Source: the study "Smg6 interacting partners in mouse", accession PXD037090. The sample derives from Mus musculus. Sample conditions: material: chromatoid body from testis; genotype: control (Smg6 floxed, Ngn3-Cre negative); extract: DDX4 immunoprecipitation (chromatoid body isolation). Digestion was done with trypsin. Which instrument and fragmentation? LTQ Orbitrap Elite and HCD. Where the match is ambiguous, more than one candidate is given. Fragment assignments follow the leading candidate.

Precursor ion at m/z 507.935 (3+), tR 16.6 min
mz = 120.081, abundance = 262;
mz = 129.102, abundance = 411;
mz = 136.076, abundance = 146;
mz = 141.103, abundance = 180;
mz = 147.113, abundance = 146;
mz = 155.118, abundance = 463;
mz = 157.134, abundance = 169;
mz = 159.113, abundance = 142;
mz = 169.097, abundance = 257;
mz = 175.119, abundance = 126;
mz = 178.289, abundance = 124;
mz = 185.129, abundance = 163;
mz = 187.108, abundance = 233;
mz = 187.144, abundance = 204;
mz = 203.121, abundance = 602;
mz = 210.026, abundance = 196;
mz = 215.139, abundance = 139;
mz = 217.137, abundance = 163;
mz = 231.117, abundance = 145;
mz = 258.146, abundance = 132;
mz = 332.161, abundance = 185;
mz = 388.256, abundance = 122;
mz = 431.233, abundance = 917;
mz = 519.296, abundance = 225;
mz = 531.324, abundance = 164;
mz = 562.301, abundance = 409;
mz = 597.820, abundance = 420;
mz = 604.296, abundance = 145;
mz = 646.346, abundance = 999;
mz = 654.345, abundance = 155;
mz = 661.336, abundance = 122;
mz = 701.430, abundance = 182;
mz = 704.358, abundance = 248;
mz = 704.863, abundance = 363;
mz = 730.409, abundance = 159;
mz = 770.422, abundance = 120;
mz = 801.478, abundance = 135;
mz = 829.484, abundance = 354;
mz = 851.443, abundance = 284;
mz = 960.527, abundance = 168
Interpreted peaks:
| m/z | ion |
|---|---|
| 646.346 | y11(2+) |
| 431.233 | y11(3+) |
| 203.121 | a2 |
| 597.820 | y10(2+) |
| 562.301 | y9(2+) |
| 829.484 | y7 |
| 332.161 | PAY internal |
| 701.430 | y6 |
| 960.527 | y8 |
| 531.324 | y4 |
| 136.076 | imm(Y) |
| 231.117 | b2 |
| 175.119 | y1 |
Match: VMPAYMQAVKVER (99%)
Intensity explained: 47% | Bonds covered: 8 of 12 | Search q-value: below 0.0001 | Source protein: Importin-4 (Ipo4, Q8VI75) | Location: 753-765 | Protein's organism: Mus musculus | Precursor neutral mass: 1520.783 Da